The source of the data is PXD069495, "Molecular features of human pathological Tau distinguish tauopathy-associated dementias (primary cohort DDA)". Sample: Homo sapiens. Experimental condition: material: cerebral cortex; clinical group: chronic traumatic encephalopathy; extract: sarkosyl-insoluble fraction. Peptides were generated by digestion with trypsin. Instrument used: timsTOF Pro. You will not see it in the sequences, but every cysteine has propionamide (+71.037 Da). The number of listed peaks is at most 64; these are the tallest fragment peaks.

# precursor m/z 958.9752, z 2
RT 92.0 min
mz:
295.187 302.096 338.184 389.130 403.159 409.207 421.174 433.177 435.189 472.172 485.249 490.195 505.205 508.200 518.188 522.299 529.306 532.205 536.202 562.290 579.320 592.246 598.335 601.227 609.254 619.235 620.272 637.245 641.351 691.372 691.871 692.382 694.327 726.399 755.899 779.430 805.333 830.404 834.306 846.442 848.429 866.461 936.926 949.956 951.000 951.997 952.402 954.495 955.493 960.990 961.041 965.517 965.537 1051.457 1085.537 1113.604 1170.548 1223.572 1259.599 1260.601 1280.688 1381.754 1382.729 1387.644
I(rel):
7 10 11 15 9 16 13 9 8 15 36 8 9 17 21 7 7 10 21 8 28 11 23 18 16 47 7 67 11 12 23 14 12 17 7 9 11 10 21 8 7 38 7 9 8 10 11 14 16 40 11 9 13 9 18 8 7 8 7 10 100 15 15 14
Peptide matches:
1. ADDSFTPAFVSTVGIDFK | 99%
PTMs: none | Calculated monoisotopic mass: 1915.9204 Da | Backbone bonds with an ion: 11 of 17 | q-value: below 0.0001 | Precursor neutral mass: 1915.936 Da
Peak assignments: {"b3+": 302.10, "b4+": 389.13, "y3+": 409.21, "a5+": 508.20, "b5-H2O+": 518.19, "y4+": 522.30, "b5+": 536.20, "y5-NH3+": 562.29, "y5+": 579.32, "a6+": 609.25, "b6-H2O+": 619.24, "b6+": 637.25, "y13++": 691.37, "y14-H2O++": 755.90, "y7+": 779.43, "b8+": 805.33, "y8+": 866.46, "p-H2O++": 949.96, "b9+": 952.40, "y9+": 965.54, "b10+": 1051.46, "y12+": 1280.69, "y13+": 1381.75}